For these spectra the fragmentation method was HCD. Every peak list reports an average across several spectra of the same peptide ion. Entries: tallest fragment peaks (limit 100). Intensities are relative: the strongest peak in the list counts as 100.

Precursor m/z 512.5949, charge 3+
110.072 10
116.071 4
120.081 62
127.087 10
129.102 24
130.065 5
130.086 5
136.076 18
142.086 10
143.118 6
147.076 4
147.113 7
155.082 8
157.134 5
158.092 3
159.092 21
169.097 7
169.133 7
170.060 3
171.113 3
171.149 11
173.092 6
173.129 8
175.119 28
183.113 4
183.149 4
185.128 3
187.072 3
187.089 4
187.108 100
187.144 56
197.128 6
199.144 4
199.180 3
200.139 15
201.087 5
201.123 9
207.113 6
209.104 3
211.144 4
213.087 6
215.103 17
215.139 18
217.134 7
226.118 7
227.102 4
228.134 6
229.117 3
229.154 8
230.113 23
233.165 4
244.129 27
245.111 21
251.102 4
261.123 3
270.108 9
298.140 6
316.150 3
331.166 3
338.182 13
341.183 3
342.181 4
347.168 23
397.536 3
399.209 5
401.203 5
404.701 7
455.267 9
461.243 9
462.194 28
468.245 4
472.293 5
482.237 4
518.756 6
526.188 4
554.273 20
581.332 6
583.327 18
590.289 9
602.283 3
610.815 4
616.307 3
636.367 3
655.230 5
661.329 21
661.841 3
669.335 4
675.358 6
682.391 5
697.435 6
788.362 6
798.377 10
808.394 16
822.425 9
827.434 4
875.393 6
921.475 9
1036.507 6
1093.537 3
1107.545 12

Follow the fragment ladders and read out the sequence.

The precursor at m/z 512.5949, charge 3+, has a neutral mass of 1534.763 Da.

From the C-terminus, the y series, with water plus one proton (19.018) as its origin:
y1 175.119: +156.101 = R
y3 347.168: +172.049 = a gap that may be D + G (this step gives no order)
y4 462.194: +115.026 = D
y5 590.289: +128.095 = K
y6 661.329: +71.040 = A
y7 808.394: +147.065 = F
y8 921.475: +113.081 = L/I
y9 1036.507: +115.032 = D
y10 1107.545: +71.038 = A
From the last y ion up to MH+: 428.23 = a gap of unknown composition

b series (read from the N-terminus; start 1.007, a proton):
b2 215.103: +214.096 = a gap that may be D + V (this step gives no order)
b3 316.150: +101.047 = T

Across the two ladders, b 316.150 to the complement of y 1107.545: 113.08 = L/I

These singly charged ions give only part of the sequence: [214.096 Da]TLADLFAKD[172.049 Da]R. L is written for L/I.

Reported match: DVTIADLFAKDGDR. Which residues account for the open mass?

DV weighs 214.095, for the gap of 214.096.
GD weighs 172.048, for the gap of 172.049.
Whole peptide: calculated 1534.763 Da, measured 1534.763.

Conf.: 0.99
Peak identities: immonium F (120.081); y_1-NH3 (158.092); y_1 (175.119); a_2 (187.108); b_2 (215.103); b_3-H2O (298.140); b_3 (316.150); y_6²⁺ (331.166); y_3 (347.168); int TIAD (401.203); y_7²⁺ (404.701); y_8²⁺ (461.243); y_4 (462.194); y_9²⁺ (518.756); y_10²⁺ (554.273); y_5 (590.289); y_11²⁺ (610.815); y_6 (661.329); y_7 (808.394); y_8 (921.475); y_9 (1036.507); y_10 (1107.545)